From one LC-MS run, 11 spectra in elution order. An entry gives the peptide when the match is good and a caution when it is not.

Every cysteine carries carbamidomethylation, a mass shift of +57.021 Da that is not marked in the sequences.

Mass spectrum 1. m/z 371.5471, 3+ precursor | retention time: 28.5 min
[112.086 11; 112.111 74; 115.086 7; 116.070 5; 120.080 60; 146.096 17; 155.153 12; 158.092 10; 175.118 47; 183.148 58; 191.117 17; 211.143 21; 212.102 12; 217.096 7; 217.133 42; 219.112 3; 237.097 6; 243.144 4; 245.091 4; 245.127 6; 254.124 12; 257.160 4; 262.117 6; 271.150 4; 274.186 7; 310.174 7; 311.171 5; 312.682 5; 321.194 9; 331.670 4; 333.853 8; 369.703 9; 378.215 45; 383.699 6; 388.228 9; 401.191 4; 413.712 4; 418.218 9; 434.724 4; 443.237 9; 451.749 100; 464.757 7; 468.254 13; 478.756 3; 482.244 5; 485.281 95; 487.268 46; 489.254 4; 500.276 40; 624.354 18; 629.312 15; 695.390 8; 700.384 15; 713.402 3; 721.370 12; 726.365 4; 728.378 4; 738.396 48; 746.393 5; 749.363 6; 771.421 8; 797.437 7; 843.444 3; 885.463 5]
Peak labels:
ion	m/z
immonium R-NH3	112.09
a1	112.11
immonium F	120.08
y1-NH3	158.09
y1	175.12
a2	183.15
internal AF-CO	191.12
b2	211.14
internal PN	212.10
internal AF	219.11
y4 2+	243.14
y2-NH3	257.16
internal FN	262.12
internal NR	271.15
y2	274.19
internal PNV	311.17
y5-NH3 2+	312.68
y5 2+	321.19
y6-NH3 2+	369.70
y6 2+	378.22
y3	388.23
internal FNR	418.22
y7-NH3 2+	443.24
y7 2+	451.75
y4-NH3	468.25
y8-NH3 2+	478.76
internal NRPN	482.24
y4	485.28
y8 2+	487.27
internal AFNR	489.25
y5-NH3	624.35
y6-NH3	738.40
y7-NH3	885.46
Assignment: (+26.02)-IAFNRPNVR
Assignment confidence: fairly confident, 90%
Bond coverage: 8 of 8
Protein: 1,4-dihydroxy-2-naphthoyl-CoA synthase (menB, A5FG70)

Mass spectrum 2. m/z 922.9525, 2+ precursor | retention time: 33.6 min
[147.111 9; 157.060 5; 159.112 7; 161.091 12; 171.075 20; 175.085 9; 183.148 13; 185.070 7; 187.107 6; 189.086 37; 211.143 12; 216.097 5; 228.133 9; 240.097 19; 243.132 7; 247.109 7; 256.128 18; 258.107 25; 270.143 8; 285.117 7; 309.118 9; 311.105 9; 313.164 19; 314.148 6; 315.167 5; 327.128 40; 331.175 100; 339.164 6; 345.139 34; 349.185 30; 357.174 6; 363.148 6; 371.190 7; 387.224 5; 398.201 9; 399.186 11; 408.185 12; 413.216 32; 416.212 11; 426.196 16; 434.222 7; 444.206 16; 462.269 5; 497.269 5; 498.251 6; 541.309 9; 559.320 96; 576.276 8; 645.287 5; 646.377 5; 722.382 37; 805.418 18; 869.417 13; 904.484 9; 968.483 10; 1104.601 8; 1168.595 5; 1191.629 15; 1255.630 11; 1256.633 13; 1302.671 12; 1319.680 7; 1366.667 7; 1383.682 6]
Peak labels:
ion	m/z
y1	147.11
a2	161.09
b2-H2O	171.08
b2	189.09
b3-H2O	258.11
internal SVQ	315.17
y2-H2O	331.18
b4-H2O	345.14
y2	349.19
b4	363.15
internal SSLV	387.22
internal PIW(+15.99)	413.22
internal QSSL	416.21
b5-H2O	444.21
y3	462.27
y4-H2O	541.31
y4	559.32
internal YPIW(+15.99)	576.28
y5	722.38
y6-CH4SO	805.42
y6	869.42
y7-CH4SO	904.48
y7	968.48
y9-CH4SO	1104.60
y9	1168.60
y10-CH4SO	1191.63
y10	1255.63
y10 isotope	1256.63
y11-NH3	1366.67
y11	1383.68
Assignment: STSSVQSSLVM(+15.99)YPIW(+15.99)K
Assignment confidence: fairly confident, 90%
Bond coverage: 12 of 15
Protein: glutaryl-CoA dehydrogenase (ETF) (Fjoh_1290, A5FKE5)

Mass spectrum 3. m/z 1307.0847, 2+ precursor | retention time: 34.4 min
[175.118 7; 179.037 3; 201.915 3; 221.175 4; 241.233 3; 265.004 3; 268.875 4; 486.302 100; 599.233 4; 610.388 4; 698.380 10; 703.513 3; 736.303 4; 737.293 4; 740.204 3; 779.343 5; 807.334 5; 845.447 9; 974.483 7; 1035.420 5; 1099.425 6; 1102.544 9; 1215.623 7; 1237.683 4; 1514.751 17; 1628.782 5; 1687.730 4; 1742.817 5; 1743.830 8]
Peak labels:
ion	m/z
y1	175.12
y4	486.30
b7-CH4SO	599.23
y6	698.38
b9-CH4SO	807.33
y7	845.45
y8	974.48
b11-CH4SO	1035.42
b11	1099.43
y9	1102.54
y10	1215.62
y12	1514.75
y13	1628.78
y14	1742.82
y14 isotope	1743.83
Assignment: TGM(+15.99)GDGQHANNPW(+15.99)LQEFPDPITR
Assignment confidence: doubtful, 35%

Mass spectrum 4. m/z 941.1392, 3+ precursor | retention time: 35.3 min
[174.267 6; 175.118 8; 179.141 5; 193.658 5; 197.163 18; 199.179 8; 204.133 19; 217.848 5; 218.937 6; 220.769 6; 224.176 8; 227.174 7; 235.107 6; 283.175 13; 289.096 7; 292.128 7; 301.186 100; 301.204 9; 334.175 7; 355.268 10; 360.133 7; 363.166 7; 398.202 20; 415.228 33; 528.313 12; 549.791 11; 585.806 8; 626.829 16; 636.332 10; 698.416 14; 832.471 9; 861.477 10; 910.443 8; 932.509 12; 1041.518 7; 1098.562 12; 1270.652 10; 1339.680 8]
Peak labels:
ion	m/z
internal LI-CO	199.18
y2	204.13
b2-H2O	224.18
internal LI	227.17
internal AY	235.11
y3-H2O	283.18
internal CQ	289.10
internal AYG	292.13
y3	301.19
internal YGI	334.18
b3	355.27
internal CQA	360.13
internal AAYG	363.17
y4-NH3	398.20
y4	415.23
y5	528.31
b9 2+	549.79
b11-H2O 2+	626.83
y7	698.42
b7	832.47
y8	861.48
y9	932.51
b9	1098.56
b11	1270.65
Assignment: KLILCGFHEATLM(+15.99)CQAAYGIINPGK
Assignment confidence: fairly confident, 90%
Bond coverage: 11 of 24
Protein: Ferredoxin--NADP reductase (Fjoh_1507, A5FJT9)

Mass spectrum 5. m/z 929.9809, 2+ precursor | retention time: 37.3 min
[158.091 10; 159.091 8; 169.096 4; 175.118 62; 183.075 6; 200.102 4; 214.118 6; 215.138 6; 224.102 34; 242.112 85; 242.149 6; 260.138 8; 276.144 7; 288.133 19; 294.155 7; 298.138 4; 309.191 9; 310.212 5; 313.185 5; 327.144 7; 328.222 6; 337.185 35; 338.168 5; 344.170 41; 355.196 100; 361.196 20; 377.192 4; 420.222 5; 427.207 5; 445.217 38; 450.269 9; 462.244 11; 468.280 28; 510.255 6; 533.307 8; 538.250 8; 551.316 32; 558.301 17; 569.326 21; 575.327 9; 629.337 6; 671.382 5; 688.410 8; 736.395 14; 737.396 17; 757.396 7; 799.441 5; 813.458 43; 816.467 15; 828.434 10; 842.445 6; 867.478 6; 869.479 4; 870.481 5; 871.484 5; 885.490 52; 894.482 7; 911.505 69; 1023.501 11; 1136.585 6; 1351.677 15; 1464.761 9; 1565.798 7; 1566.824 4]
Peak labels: none made
Assignment: unknown

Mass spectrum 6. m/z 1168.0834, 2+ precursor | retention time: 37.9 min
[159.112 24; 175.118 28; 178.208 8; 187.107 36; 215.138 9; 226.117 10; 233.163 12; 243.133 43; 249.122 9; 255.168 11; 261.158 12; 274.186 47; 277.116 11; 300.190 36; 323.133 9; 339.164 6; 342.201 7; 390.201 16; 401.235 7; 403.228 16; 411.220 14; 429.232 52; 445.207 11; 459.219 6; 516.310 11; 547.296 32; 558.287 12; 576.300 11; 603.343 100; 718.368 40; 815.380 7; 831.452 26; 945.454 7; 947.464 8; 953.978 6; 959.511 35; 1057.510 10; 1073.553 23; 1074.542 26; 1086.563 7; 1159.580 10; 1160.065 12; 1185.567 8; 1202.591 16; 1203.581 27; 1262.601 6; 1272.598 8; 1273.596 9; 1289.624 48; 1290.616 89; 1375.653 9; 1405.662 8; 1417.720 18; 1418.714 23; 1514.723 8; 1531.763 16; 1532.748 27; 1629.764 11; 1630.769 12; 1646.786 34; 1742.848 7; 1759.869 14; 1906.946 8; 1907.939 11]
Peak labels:
ion	m/z
a2	159.11
y1	175.12
b2	187.11
internal IE-CO	215.14
internal FL-CO	233.16
internal IE	243.13
internal EF-CO	249.12
internal FL	261.16
y2	274.19
internal EF	277.12
b3	300.19
internal VIE	342.20
internal IEF	390.20
a4	401.24
y3	403.23
b4-H2O	411.22
b4	429.23
internal NKSE	459.22
y4	516.31
b5-H2O	558.29
b5	576.30
y5	603.34
y6	718.37
y14-NH3 2+	815.38
y7	831.45
y16-NH3 2+	945.45
y16 2+	953.98
y8	959.51
y9	1073.55
precursor-NH3 2+	1159.58
y10-NH3	1185.57
y10	1202.59
y11-NH3	1272.60
y11-NH3 isotope	1273.60
y11	1289.62
y12	1417.72
y12 isotope	1418.71
y13-NH3	1514.72
y13	1531.76
y14-NH3	1629.76
y14-NH3 isotope	1630.77
y14	1646.79
y15-NH3	1742.85
y15	1759.87
y16	1906.95
y16 isotope	1907.94
Assignment: SVIEFLN(+0.98)NKSENQIDSLEVR
Assignment confidence: tentative, 50%
Also possible: SVIEFLNN(+0.98)KSENQIDSLEVR, doubtful, 25%; SVIEFLNNKSEN(+0.98)QIDSLEVR, doubtful, 20%
The fragments leave the site open.
Protein: Glucosamine-6-phosphate deaminase (nagB, A5FB65)

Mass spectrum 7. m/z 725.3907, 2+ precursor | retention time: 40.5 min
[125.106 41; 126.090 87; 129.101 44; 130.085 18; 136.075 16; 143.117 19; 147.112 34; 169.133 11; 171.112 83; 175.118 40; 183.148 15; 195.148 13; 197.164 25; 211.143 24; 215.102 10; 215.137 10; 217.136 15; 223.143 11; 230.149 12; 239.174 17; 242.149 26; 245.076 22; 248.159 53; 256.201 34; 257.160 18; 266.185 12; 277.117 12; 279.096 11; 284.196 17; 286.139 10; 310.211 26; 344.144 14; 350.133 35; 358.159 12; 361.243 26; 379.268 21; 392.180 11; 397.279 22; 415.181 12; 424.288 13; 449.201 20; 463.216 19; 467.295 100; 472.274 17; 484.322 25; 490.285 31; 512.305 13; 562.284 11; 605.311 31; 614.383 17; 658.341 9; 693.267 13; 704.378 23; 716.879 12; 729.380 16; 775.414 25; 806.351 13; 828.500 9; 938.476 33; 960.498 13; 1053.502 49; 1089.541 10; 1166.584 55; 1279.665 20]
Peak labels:
ion	m/z
y1-H2O	129.10
y1-NH3	130.09
immonium Y	136.08
a1	143.12
y1	147.11
b1	171.11
internal VD	215.10
internal LT	215.14
y2-H2O	230.15
internal DE	245.08
y2	248.16
a2	256.20
b2-H2O	266.19
internal DY	279.10
b2	284.20
internal AVD	286.14
internal VDE	344.14
internal DYA	350.13
internal DEL	358.16
y3	361.24
b3-H2O	379.27
internal IDY	392.18
b3	397.28
internal AVDE	415.18
internal DYAV	449.20
internal IDYA	463.22
y4-H2O	472.27
y4	490.29
b4	512.31
y5	605.31
b5-NH3	658.34
y6	704.38
precursor-NH3 2+	716.88
b6-NH3	729.38
y7	775.41
y8	938.48
b8	960.50
y9	1053.50
b9	1089.54
y10	1166.58
y11	1279.67
Assignment: (+42.01)-KLIDYAVDELTK
Assignment confidence: fairly confident, 90%
Bond coverage: 11 of 11
Protein: Large ribosomal subunit protein uL5 (rplE, A5FMY8)

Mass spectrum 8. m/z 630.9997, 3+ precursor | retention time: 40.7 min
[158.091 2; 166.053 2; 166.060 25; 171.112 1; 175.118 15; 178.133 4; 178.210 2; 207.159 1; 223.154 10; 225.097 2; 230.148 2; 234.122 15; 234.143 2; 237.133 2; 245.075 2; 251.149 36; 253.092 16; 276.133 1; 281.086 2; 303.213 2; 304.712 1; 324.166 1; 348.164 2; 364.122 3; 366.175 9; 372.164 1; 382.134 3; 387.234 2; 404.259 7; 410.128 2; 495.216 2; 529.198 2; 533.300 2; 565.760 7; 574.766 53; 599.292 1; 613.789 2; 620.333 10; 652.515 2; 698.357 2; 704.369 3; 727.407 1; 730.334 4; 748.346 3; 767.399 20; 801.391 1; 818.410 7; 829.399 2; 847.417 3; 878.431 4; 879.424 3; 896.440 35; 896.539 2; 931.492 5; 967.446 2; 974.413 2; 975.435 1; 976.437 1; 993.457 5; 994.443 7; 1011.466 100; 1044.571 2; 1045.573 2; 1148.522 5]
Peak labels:
ion	m/z
b1	171.11
y2	234.14
y6	704.37
b6-H2O	730.33
b6	748.35
y7-NH3	801.39
y7	818.41
b7-H2O	829.40
b7	847.42
y8	931.49
y9	1044.57
y9 isotope	1045.57
Assignment: (+42.01)-KVEDFSVLLNFSHVSK
Assignment confidence: tentative, 40%

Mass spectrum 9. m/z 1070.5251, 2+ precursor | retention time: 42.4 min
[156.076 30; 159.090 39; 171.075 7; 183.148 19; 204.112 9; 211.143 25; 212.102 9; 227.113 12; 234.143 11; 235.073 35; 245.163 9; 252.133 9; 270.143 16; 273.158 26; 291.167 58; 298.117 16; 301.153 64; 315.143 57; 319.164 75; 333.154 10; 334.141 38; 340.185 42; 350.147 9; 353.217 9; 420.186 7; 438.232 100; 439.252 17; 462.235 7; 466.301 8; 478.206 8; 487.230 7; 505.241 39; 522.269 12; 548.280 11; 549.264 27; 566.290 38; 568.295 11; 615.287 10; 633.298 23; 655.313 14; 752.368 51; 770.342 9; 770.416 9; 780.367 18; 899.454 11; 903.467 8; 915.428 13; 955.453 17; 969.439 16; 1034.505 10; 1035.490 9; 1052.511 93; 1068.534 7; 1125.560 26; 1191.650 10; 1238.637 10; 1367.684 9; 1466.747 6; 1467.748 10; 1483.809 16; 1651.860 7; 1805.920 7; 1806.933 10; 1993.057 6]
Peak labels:
ion	m/z
y1	156.08
immonium W	159.09
b2-CH4SO	171.08
y2	227.11
b2	235.07
b3-CH4SO	270.14
b3	334.14
internal PLE	340.19
internal VPLE	439.25
internal PLEVE	568.30
y5	655.31
y6	770.34
y16 2+	903.47
y8	955.45
y9	1068.53
y10	1125.56
y11	1238.64
y12	1367.68
y13	1466.75
b14-NH3	1467.75
y16	1805.92
y16 isotope	1806.93
Assignment: M(+15.99)SVPLEVELGLGKDWLEAH isolated at M+1
Assignment confidence: fairly confident, 90%
Bond coverage: 12 of 18
Protein: DNA polymerase I (polA, A5FJH6)

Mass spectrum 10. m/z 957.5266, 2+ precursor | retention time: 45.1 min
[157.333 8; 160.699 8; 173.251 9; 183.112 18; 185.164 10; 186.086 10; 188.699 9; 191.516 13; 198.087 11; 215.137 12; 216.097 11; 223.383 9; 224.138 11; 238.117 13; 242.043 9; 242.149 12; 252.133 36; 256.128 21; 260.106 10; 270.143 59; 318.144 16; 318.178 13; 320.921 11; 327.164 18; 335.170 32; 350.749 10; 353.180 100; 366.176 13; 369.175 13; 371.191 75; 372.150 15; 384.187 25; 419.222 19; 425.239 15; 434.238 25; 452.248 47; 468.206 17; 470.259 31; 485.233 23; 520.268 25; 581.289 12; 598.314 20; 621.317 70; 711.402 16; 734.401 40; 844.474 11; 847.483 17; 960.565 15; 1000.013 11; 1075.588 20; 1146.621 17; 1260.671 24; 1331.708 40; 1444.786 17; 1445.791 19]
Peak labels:
ion	m/z
internal AN	186.09
internal NT-H2O	198.09
internal IT	215.14
internal NT	216.10
a2	242.15
b2-H2O	252.13
b2	270.14
y3	318.18
b3-H2O	353.18
b3	371.19
internal ANAD	372.15
y4	419.22
b4-H2O	452.25
b4	470.26
y5	520.27
y6	621.32
y7	734.40
y8	847.48
y9	960.57
y10	1075.59
y11	1146.62
y12	1260.67
y13	1331.71
y14	1444.79
y14 isotope	1445.79
Assignment: (+42.01)-LNTVIANADIIITTTGNK
Assignment confidence: fairly confident, 85%
Bond coverage: 14 of 17
Protein: Adenosylhomocysteinase (ahcY, A5FJK3)

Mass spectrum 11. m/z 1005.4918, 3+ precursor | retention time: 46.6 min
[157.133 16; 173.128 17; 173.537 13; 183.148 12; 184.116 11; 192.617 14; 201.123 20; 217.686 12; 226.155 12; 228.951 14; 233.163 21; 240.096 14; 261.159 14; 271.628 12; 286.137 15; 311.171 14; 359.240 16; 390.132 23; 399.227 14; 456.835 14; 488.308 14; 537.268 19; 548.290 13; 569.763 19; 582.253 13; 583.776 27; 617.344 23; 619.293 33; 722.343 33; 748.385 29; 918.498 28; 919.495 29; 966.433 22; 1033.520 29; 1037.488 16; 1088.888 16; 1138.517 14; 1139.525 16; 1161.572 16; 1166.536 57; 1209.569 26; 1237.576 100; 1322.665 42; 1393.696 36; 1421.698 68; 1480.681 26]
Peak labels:
ion	m/z
a2	173.13
b2	201.12
internal IGD	286.14
internal MEE	390.13
y4	488.31
b10 2+	583.78
y5	617.34
b11 2+	619.29
y6	748.39
y8	918.50
y8 isotope	919.50
y9	1033.52
b9	1037.49
y10	1161.57
b10	1166.54
b11	1237.58
a13	1393.70
b13	1421.70
y13	1480.68
Assignment: VTFSDRPYAEALAIGDFQN(+0.98)GIMEEVLK
Assignment confidence: fairly confident, 90%
Bond coverage: 12 of 26
Protein: Kynurenine 3-monooxygenase (kmo, A5FMP6)

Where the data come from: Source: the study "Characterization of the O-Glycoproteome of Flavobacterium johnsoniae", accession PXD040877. The sample material stems from Flavobacterium johnsoniae UW101. Sample conditions: strain: UW101; material: soluble fraction; extract: SDS-PAGE gel bands, trypsin digest. Digestion enzyme: trypsin. The instrument used was Orbitrap Fusion Lumos.